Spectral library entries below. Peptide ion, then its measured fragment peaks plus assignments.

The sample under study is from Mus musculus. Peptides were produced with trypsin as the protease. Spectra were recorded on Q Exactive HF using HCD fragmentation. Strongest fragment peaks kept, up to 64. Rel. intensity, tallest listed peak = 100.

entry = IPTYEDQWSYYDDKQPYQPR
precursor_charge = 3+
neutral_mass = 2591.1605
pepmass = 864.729
peak_mz  norm. int.  annotation
101.0713  12  immonium Q
102.0552  5  immonium E
110.0714  20
120.0808  40
129.0656  5
129.1021  100
130.0647  5
130.0859  6
136.0755  34  immonium Y
141.1019  4
147.1126  12
155.0810  5
159.0914  5  immonium W
171.1123  10
172.0712  5
175.1183  7  y1
181.0970  7
183.1491  7  a2
185.0915  5
186.1237  10
199.1072  12
200.1390  4
209.0911  5
211.1431  7  b2
212.1019  8
216.0976  4
223.1547  5
226.1181  14
226.1543  6
237.1228  6
242.1492  4
244.1653  9
251.1500  5
265.1174  4
272.1710  14  y2
283.1415  4
283.1755  13
292.1285  4
293.1122  6
295.1393  4
301.1862  13
303.1770  9
319.1396  10
320.1241  8
345.2234  7
501.3126  6
517.2971  9
527.2476  8
532.2707  6
606.2382  5  internal-PTYED
645.3587  8
660.3448  68  y5
673.3627  4
760.3472  5
788.4010  18  y6
826.4015  9
916.4990  7  y7
927.4569  5
999.4811  7
1031.5194  7  y8
1140.9879  7  y17^2
1146.5486  6  y9
1309.6116  8  y10
1559.6978  7  y12
P(correct): 0.99